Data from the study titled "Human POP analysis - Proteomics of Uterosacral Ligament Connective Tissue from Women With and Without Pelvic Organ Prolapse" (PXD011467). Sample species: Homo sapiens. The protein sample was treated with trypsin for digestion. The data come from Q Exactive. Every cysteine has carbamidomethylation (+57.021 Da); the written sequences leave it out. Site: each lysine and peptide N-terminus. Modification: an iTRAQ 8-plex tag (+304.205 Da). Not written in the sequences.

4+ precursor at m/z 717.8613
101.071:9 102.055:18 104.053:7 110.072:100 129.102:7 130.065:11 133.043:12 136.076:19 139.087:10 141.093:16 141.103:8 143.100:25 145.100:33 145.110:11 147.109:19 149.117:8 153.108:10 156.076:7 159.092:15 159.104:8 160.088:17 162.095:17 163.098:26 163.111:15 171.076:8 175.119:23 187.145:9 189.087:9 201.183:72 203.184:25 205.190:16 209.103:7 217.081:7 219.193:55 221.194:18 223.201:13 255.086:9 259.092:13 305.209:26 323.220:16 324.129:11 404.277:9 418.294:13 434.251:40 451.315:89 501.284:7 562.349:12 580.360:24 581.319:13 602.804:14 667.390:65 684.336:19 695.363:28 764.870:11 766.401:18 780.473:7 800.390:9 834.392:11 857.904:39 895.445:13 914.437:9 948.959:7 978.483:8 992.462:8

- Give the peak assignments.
  y1+ 451.315 | y2+ 580.360 | y3+ 667.390 | y4+ 780.473 | b1+ 434.251 | b2+ 581.319 | b3+ 695.363 | b4+ 766.401 | b5+ 895.445 | b10++ 764.870 | b11++ 800.390 | b12++ 857.904 | b13++ 914.437 | y2-H2O+ 562.349 | b6-H2O+ 978.483 | int. HAD 324.129 | imm(E) 102.055 | imm(H) 110.072 | imm(C(cam)) 133.043 | tag ion 305.209

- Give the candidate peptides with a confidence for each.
  1. EFNAETFTFHADICTLSEK (99%)

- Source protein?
  Albumin (ALB, P02768), residues 525 to 543.

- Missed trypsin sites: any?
  The peptide contains none.

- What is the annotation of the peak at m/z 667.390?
  m/z 667.390 is assigned as y3+, that is, the last 3 residues (SEK), charge 1+.

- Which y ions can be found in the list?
  y1, y2, y3 and y4.